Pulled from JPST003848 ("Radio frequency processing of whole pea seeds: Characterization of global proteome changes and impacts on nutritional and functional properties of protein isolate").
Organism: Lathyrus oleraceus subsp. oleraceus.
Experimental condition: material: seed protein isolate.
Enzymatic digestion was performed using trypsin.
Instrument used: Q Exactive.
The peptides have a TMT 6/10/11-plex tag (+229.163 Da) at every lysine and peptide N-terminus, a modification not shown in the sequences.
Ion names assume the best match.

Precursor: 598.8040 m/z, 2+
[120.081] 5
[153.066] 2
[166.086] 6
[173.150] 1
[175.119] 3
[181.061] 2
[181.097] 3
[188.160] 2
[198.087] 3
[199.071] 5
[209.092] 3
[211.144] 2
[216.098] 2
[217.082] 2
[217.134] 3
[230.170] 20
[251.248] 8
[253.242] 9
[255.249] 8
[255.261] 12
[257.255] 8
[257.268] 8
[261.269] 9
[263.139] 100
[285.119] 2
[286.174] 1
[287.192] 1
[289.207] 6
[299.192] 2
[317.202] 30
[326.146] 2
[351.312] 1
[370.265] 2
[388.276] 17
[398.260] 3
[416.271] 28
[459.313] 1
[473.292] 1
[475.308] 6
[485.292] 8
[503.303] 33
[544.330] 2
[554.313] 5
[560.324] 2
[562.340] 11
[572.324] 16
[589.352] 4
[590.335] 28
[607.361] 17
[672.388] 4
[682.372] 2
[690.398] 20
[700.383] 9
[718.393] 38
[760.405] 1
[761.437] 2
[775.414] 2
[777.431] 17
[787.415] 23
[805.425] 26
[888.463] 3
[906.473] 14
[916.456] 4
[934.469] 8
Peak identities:
- y_1 +F, 166.086
- y_2 +P, 263.139
- b_1 +S, 317.202
- b_2 +V, 416.271
- b_3 +S, 503.303
- b_4 +S, 590.335
- b_5 +Q, 718.393
- b_6 +S, 805.425
- b_7 +E, 934.469
- b_2-H2O, 398.260
- b_3-H2O, 485.292
- b_4-H2O, 572.324
- b_5-H2O, 700.383
- b_6-H2O, 787.415
- b_7-H2O, 916.456
- a_1, 289.207
- a_2, 388.276
- a_3, 475.308
- a_4, 562.340
- a_5, 690.398
- a_6, 777.431
- a_7, 906.473
- int SQ-H2O, 198.087
- int SE-H2O, 199.071
- int SQ, 216.098
- int SE, 217.082
- imm(F), 120.081
- intact tag, 230.170
Candidate sequences: {"SVSSQSEPF": "99%"}
Molecular formula: C49[13C]4H82N11[15N]O19
Precursor mass error: +0.9 ppm
Share of listed intensity explained: 78%
Protein: Cupin type-1 domain-containing protein (KIW84_050644, A0A9D4WHZ2)
Observed mass: 1195.593 Da